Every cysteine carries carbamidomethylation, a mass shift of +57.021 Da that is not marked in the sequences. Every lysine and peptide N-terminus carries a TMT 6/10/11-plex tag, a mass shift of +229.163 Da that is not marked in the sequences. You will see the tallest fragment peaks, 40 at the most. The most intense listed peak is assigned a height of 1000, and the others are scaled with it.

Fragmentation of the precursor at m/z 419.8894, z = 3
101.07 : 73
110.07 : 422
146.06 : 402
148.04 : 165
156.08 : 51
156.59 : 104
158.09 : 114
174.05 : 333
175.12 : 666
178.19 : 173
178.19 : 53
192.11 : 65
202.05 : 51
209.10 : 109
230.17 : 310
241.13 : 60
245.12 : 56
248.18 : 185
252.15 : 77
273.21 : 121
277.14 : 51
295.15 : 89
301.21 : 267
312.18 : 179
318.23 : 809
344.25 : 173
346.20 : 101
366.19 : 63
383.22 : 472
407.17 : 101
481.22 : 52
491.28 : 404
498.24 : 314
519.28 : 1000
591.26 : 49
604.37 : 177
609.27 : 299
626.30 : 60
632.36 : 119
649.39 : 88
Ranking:
* AW(diox)LQDAHR | fairly high
Modified residues: dioxidation on W2
Elemental formula: C52[13C]4H85N16[15N]O16
Monoisotopic mass: 1256.6465 Da
Bonds covered: 7 of 7
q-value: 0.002
Protein: Spectrin beta chain, erythrocytic (SPTB, P11277)
Protein positions: 757-764
Organism: Homo sapiens
Order not shown by the fragments: none
Fragment matches: Imm-Q (101.07); Imm-H (110.07); y2++ (156.59); y1-NH3+ (158.09); y1+ (175.12); y3++ (192.11); int AH (209.10); intact tag (230.17); a1+ (273.21); y2-NH3+ (295.15); b1+ (301.21); y2+ (312.18); y3-NH3+ (366.19); y3+ (383.22); y4-NH3+ (481.22); a2+ (491.28); y4+ (498.24); b2+ (519.28); a3+ (604.37); y5-NH3+ (609.27); y5+ (626.30); b3+ (632.36)

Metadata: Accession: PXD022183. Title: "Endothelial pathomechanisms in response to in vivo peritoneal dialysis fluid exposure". Species of origin: Homo sapiens. Micro-dissected arteriolar rings lysed in urea/thiourea/CHAPS buffer, FASP tryptic digestion, TMT 10-plex labelling, pooled, high-pH reverse-phase offline fractionation, low-pH nano-LC-MS/MS with data-dependent top-15 HCD on Orbitrap. Digestion was done with trypsin. The peptide ions were fragmented by HCD; the mass spectrometer was Q Exactive.